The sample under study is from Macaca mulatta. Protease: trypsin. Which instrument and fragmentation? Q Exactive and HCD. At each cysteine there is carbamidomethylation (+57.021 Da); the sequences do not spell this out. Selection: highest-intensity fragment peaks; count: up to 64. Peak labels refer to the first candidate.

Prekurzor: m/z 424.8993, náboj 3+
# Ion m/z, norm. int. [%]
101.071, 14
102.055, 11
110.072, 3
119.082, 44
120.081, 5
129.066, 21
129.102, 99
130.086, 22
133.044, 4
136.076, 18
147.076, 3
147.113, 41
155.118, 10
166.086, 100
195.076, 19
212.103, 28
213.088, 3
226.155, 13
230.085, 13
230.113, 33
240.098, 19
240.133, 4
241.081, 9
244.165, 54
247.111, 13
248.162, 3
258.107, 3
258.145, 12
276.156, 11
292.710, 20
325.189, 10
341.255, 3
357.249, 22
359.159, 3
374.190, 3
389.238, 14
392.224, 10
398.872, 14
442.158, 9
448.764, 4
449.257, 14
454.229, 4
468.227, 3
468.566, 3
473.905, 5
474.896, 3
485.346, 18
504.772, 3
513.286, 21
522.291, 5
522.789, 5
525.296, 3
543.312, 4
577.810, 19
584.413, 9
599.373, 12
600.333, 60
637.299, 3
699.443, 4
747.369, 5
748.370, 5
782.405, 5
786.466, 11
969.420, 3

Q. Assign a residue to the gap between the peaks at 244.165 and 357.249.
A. The gap equals 113.084 and corresponds to leucine or isoleucine (L/I), which has a residue mass of 113.084.

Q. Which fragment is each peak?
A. 129.102 y1-H2O, 244.165 y2, 147.113 y1, 230.113 b2, 212.103 b2-H2O, 130.086 y1-NH3, 357.249 y3, 513.286 y9-H2O^2, 292.710 y5^2, 577.810 y10-NH3^2, 485.346 y4, 449.257 y8-NH3^2, 101.071 Imm-Q, 226.155 y2-H2O, 786.466 y7, 102.055 Imm-E, 584.413 y5, 522.789 y9^2 iso1, 522.291 y9^2, 699.443 y6, 448.764 y8-H2O^2, 359.159 b3, 341.255 int. VKL, 213.088 b2-NH3

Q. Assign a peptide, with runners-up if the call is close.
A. TQEQSDVKLPK 0.99